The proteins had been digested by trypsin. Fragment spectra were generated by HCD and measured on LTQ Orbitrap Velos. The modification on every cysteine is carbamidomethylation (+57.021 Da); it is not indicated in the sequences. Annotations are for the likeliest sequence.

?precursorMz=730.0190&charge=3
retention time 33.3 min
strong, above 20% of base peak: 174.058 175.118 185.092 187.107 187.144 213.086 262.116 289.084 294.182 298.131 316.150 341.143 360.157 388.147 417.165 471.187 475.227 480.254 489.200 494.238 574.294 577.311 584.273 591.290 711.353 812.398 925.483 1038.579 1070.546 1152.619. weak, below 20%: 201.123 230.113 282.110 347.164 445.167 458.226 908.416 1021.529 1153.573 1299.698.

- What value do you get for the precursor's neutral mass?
  That works out to 2187.035 Da: (m/z − 1.00728) × 3.

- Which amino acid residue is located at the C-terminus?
  Arginine (R).

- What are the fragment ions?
  y1 175.118, PDQ internal 341.143, y3 347.164, y4 475.227, y5 574.294, y6 711.353, y7 812.398, y8 925.483, y9-NH3 1021.529, y9 1038.579, y10 1152.619, y11 1299.698

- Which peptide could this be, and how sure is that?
  AGSPDQEGFFNLLTHVQGDR (prob. 99%)

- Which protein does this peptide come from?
  Purkinje cell protein 2 (Pcp2, P12660), residues 2 to 21.

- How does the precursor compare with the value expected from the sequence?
  The m/z should be 730.0188 in theory, so the error is +0.3 ppm.